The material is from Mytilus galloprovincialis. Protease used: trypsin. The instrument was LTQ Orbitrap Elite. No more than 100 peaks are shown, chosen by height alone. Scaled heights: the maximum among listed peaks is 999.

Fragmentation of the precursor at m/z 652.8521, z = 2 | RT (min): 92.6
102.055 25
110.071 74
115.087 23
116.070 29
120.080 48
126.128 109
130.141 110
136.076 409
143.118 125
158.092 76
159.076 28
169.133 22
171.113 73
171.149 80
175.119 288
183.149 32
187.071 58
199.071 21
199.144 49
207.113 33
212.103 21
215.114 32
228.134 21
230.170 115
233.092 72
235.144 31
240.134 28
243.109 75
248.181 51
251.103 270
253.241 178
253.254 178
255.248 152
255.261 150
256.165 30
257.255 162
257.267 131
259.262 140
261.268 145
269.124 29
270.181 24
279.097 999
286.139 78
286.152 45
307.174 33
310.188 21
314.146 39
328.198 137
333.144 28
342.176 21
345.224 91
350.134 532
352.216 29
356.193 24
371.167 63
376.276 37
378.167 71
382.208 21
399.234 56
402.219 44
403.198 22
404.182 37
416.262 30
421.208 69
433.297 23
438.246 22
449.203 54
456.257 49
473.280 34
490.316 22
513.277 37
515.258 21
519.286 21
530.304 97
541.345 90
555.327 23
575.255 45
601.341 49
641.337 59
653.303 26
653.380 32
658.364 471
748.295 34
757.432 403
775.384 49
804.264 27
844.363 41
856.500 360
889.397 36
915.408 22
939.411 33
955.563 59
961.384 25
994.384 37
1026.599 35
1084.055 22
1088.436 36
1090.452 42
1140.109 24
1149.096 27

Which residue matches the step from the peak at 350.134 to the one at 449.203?
The distance between the peaks is 99.069, which fits the residue mass of valine (V), 99.068.

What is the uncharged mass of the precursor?
It is 1303.690 Da, since (m/z − 1.00728) × 2 gives that value.

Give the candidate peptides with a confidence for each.
YDAVVVGAGGAGLR 99%

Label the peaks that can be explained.
126.128  reporter
130.141  reporter
136.076  imm. Y
143.118  AV-CO internal
158.092  y1-NH3
159.076  DA-CO internal
171.113  AV internal
171.149  VV-CO internal
175.119  y1
187.071  DA internal
199.144  VV internal
228.134  VGA internal
243.109  GAGG internal
251.103  a2
256.165  VVG internal
270.181  AVV internal
279.097  b2
286.139  DAV internal
328.198  y3-NH3
345.224  y3
350.134  b3
399.234  y4-NH3
416.262  y4
421.208  a4
449.203  b4
456.257  y5-NH3
473.280  y5
513.277  y6-NH3
530.304  y6
601.341  y7
641.337  y8-NH3
658.364  y8
757.432  y9
856.500  y10
955.563  y11
1026.599  y12

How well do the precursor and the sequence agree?
m/z (calc) = 652.8515; error = +0.9 ppm.

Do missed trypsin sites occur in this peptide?
No.